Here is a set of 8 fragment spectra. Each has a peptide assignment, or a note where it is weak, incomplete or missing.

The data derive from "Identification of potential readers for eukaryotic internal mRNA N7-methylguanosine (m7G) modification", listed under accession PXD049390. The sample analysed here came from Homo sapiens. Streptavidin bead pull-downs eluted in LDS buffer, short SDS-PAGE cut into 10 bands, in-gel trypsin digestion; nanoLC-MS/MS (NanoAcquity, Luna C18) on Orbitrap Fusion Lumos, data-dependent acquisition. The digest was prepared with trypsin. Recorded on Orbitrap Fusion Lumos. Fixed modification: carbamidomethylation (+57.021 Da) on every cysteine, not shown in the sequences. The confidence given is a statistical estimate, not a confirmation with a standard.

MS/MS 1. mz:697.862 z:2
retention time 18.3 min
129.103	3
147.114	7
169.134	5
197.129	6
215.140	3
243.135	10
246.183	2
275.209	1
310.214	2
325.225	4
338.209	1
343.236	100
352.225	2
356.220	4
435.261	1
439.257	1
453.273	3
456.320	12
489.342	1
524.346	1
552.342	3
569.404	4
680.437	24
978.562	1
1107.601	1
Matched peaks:
129.103 y1-18
147.114 y1
275.209 y2
489.342 y4
978.562 y8
1107.601 y9
Ranked matches:
1. TN[+0.9840]AENEFVTIKK	probable

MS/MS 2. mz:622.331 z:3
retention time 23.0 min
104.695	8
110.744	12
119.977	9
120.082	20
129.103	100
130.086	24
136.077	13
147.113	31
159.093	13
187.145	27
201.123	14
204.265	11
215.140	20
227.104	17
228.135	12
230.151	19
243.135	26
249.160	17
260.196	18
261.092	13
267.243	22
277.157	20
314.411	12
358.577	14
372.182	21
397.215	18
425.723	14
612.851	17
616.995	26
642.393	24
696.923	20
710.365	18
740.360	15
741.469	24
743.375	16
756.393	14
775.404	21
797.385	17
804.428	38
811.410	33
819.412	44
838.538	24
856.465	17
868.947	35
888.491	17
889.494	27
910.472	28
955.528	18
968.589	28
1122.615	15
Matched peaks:
129.103 y1-18
130.086 y1-17
147.113 y1
159.093 imm(W)
260.196 y2
372.182 b7(2+)
710.365 b13(2+)
743.375 b7
797.385 y6
819.412 y14(2+)
856.465 b8
868.947 y15(2+)
910.472 y7
955.528 b9
1122.615 y9
Ranked matches:
1. KVQSDGQIVLVDDWIK plus a sodium ion in place of a proton (+21.982 Da), site not determined	probable

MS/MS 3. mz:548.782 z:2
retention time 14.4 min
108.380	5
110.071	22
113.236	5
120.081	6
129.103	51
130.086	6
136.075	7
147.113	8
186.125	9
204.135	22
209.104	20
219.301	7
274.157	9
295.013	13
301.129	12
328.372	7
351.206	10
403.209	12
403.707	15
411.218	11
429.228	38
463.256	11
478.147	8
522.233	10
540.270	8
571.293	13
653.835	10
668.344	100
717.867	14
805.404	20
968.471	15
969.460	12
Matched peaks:
110.071 imm(H)
120.081 imm(F)
129.103 y1-18
130.086 y1-17
136.075 imm(Y)
147.113 y1
186.125 y2-18
204.135 y2
274.157 b2-18
351.206 y3
403.209 y7(2+)
411.218 b3-18
429.228 b3
540.270 precursor-17(2+)
571.293 y5
668.344 y6
805.404 y7
968.471 y8
Ranked matches:
1. KYHPGYFGK	confident

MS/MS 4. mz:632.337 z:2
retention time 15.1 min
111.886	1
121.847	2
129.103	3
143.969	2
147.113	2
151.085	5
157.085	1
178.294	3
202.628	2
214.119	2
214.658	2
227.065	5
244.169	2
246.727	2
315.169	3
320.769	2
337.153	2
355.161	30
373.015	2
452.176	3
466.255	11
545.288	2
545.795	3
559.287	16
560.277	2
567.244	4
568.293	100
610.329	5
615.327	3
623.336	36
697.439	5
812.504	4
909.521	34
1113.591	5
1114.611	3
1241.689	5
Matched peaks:
129.103 y1-18
147.113 y1
214.119 b2
315.169 b3
337.153 y3-18
355.161 y3
452.176 y4-18
466.255 y8-18(2+)
559.287 b10(2+)
567.244 y5
623.336 precursor-18(2+)
697.439 b6
909.521 b8
Ranked matches:
1. VNTLIRPDGEK with a sodium ion in place of a proton (+21.982 Da) (unlocalised)	probable

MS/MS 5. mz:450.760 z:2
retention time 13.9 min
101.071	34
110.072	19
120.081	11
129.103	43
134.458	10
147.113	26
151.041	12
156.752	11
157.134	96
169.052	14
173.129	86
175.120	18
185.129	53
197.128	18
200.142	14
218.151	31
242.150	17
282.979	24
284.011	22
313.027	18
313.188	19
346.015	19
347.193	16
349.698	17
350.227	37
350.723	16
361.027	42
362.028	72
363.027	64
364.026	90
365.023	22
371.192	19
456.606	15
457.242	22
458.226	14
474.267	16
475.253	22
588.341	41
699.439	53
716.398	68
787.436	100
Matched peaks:
101.071 imm(Q)
129.103 y1-18
147.113 y1
157.134 a2
185.129 b2
200.142 y2-18
218.151 y2
313.188 b3
347.193 y3
371.192 internal IQQ[+0.9840]
457.242 y4-18
458.226 y4-17
475.253 y4
588.341 y5
716.398 y6
787.436 y7
Ranked matches:
1. LAQIQQ[+0.9840]AK	confident

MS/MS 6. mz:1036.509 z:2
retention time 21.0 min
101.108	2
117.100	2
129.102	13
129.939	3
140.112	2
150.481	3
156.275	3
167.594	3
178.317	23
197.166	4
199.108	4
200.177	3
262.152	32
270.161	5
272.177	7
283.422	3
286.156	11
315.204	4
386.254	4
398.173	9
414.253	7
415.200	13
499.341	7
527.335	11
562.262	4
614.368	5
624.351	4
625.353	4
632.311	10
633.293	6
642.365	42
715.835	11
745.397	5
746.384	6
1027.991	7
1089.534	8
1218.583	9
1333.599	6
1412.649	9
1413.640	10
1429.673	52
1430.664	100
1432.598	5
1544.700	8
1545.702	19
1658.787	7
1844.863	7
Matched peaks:
101.108 a1
200.177 a2
262.152 y2
286.156 internal VW
386.254 a3
414.253 b3
415.200 internal WLD
499.341 a4
527.335 b4
614.368 a5
624.351 b5-18
632.311 y6
642.365 b5
715.835 y13(2+)
745.397 y7
1027.991 precursor-17(2+)
1089.534 y10
1218.583 y11
1333.599 y12
1412.649 y13-18
1413.640 y13-17
1430.664 y13
1545.702 y14
1658.787 y15
1844.863 y16
Ranked matches:
1. KVWLDPN[+0.9840]ETNEIANANSR	probable

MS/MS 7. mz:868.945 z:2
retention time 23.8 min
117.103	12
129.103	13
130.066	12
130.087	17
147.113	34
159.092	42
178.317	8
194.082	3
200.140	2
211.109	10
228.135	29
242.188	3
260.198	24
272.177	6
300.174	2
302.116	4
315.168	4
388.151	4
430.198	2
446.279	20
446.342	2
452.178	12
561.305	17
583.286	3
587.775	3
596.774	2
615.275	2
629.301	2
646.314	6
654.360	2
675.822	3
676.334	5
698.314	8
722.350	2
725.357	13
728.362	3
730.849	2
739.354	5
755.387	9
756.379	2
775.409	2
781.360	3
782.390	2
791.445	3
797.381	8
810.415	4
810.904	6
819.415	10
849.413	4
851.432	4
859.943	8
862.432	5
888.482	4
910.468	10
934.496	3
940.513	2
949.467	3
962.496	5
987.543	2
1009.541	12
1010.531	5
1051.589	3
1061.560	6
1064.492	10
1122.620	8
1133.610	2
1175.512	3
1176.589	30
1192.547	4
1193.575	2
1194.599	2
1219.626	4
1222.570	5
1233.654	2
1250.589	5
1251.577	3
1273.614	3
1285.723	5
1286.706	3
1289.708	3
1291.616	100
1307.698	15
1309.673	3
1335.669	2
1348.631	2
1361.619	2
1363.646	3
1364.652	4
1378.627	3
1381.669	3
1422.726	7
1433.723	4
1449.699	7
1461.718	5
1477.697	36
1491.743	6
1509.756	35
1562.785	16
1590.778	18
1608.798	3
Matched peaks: -
Ranked matches: not identified

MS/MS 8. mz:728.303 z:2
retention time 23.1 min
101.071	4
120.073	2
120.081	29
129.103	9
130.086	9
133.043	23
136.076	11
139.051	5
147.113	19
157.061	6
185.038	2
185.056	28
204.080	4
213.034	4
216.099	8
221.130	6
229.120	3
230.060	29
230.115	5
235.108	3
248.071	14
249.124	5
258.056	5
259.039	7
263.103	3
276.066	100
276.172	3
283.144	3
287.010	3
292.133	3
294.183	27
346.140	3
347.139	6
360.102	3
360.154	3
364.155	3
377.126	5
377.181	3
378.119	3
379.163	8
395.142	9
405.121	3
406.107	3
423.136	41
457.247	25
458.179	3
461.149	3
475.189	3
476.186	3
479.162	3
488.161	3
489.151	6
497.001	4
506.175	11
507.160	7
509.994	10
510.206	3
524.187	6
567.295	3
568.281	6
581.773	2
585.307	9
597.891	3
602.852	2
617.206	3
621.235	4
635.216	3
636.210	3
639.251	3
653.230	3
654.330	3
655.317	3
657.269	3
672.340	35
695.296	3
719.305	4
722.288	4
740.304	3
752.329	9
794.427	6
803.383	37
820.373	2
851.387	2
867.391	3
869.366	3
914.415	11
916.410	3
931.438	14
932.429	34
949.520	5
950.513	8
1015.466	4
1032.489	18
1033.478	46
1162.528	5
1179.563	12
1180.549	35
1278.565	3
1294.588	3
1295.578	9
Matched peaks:
101.071 imm(Q)
120.081 imm(F)
129.103 y1-18
130.086 y1-17
133.043 a1
136.076 imm(Y)
147.113 y1
216.099 internal SQ
221.130 internal FT-28
235.108 internal DF-28
248.071 a2
249.124 internal FT
258.056 b2-18
263.103 internal DF
276.066 b2
276.172 y2-18
292.133 internal QY
294.183 y2
346.140 internal DFT-18
347.139 internal MSQ
364.155 internal DFT
379.163 internal SQY
395.142 a3
405.121 b3-18
423.136 b3
457.247 y3
476.186 internal Q[+0.9840]MSQ
506.175 b4-18
510.206 internal MSQY
524.187 b4
567.295 y4-18
568.281 y4-17
581.773 y9-18(2+)
585.307 y4
635.216 b5-18
636.210 b5-17
653.230 b5
654.330 y5-18
655.317 y5-17
672.340 y5
719.305 precursor-18(2+)
803.383 y6
914.415 y7-18
932.429 y7
1015.466 y8-18
1033.478 y8
1162.528 y9-18
1180.549 y9
1278.565 y10-17
1295.578 y10
Ranked matches:
1. CDFTQ[+0.9840]MSQYFK	confident